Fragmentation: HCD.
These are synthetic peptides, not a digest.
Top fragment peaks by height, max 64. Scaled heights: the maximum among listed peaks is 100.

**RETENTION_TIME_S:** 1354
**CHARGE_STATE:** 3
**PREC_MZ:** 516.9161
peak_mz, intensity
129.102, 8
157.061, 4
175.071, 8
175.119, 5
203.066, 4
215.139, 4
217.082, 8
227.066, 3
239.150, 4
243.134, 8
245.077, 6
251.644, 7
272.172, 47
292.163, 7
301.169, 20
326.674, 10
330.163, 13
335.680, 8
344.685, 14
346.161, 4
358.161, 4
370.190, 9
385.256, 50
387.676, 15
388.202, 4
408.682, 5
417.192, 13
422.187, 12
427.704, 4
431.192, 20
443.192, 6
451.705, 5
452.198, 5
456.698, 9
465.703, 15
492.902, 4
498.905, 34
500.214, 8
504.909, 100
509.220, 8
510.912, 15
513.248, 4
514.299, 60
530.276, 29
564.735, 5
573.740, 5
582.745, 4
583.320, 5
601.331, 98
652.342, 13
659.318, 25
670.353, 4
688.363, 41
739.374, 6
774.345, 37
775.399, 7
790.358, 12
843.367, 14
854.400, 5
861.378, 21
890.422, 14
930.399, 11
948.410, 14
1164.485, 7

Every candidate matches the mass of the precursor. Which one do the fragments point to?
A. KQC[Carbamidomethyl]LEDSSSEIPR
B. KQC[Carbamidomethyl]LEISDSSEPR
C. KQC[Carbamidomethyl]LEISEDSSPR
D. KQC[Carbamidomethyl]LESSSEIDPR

A
For the b and y ions, the match counts are 22 for A, 7 for B, 7 for C and 7 for D.

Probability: 99%
Peak labels:
- y1, 175.119
- y2, 272.172
- y3, 385.256
- y4, 514.299
- y5, 601.331
- y5++, 301.169
- y6, 688.363
- y6++, 344.685
- y7, 775.399
- y7++, 388.202
- y8, 890.422
- b3, 417.192
- b4, 530.276
- b5, 659.318
- b5++, 330.163
- b6, 774.345
- b6++, 387.676
- b7, 861.378
- b7++, 431.192
- b8, 948.410
- b10, 1164.485
- b10++, 582.745
- y5-H2O, 583.320
- y5-H2O++, 292.163
- y6-H2O, 670.353
- y6-H2O++, 335.680
- b2-H2O, 239.150
- b4-NH3, 513.248
- b7-H2O, 843.367
- b7-H2O++, 422.187
- b8-H2O, 930.399
- b8-H2O++, 465.703
- b9-H2O++, 509.220
- b10-H2O++, 573.740
- parent-H2O+++, 510.912
- int SS-H2O, 157.061
- int SS, 175.071
- int DS, 203.066
- int LE-CO, 215.139
- int SE, 217.082
- int ED-H2O, 227.066
- int LE, 243.134
- int ED, 245.077
- int LED, 358.161